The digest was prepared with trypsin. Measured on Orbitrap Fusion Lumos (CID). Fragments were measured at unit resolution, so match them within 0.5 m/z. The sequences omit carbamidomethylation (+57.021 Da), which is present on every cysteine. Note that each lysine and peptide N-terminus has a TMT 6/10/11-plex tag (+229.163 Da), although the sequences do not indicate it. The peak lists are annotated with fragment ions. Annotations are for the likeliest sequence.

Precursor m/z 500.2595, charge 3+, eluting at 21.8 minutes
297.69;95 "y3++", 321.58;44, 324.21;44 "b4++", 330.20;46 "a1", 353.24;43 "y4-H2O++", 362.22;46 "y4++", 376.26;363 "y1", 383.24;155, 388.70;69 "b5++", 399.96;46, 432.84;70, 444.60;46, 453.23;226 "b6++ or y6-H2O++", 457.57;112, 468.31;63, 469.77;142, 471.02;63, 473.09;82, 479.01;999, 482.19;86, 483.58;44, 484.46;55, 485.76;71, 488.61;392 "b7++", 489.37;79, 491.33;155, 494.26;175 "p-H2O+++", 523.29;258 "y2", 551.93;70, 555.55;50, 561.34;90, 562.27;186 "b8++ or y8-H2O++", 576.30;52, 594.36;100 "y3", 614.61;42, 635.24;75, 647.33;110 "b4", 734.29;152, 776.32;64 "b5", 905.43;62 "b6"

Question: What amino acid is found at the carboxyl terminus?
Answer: Lysine [K].

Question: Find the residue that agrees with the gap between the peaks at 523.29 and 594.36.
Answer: gap=71.07; residue=alanine (A); residue mass=71.04

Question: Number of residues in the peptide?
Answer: Its length is 9 residues.

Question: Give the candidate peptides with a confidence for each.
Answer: QM[Oxidation]AAEEAM[Oxidation]K
Conf.: high, 99%

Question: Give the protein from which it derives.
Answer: Double-stranded RNA-specific adenosine deaminase (ADAR, P55265), residues 670 to 678.